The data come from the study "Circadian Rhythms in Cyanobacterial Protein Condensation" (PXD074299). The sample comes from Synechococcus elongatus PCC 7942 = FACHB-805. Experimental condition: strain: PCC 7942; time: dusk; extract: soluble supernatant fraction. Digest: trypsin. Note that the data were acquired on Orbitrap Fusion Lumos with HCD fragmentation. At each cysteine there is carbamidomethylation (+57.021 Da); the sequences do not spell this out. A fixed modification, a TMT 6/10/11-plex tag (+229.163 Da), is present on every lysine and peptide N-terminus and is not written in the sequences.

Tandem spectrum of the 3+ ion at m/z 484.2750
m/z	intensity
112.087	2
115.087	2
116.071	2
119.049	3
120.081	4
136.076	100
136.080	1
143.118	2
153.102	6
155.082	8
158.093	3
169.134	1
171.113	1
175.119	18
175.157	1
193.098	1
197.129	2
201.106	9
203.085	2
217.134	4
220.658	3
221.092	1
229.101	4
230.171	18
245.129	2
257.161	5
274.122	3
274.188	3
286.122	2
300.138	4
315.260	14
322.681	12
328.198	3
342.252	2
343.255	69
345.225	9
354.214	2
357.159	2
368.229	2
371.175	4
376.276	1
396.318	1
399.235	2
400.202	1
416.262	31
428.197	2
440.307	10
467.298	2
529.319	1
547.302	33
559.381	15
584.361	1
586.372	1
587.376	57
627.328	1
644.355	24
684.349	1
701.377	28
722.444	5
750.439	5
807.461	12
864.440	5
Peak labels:
175.119 → y1 +R
274.188 → y2 +V
345.225 → y3 +A
416.262 → y4 +A
547.302 → y5 +M
644.355 → y6 +P
322.681 → y6(2+)
701.377 → y7 +G
864.440 → y8 +Y
343.255 → b1 +I
440.307 → b2 +P
587.376 → b3 +F
750.439 → b4 +Y
807.461 → b5 +G
158.093 → y1-NH3
257.161 → y2-NH3
328.198 → y3-NH3
399.235 → y4-NH3
627.328 → y6-NH3
684.349 → y7-NH3
315.260 → a1
559.381 → a3
722.444 → a4
143.118 → internal AV-CO
155.082 → internal GP
171.113 → internal AV
193.098 → internal YG-CO
201.106 → internal PM-CO
203.085 → internal MA
217.134 → internal PF-CO
221.092 → internal YG
229.101 → internal PM
245.129 → internal PF
274.122 → internal MAA
286.122 → internal GPM
300.138 → internal PMA
357.159 → internal GPMA
371.175 → internal PMAA
112.087 → immonium R-NH3
120.081 → immonium F
136.076 → immonium Y
230.171 → cleaved tag
Candidate: IPFYGPMAAVR
ID confidence: 0.99
Other candidates: none close
Precursor mass error: +1.8 ppm | Bond coverage: 10 of 10 | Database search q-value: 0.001 | Order taken from the database: none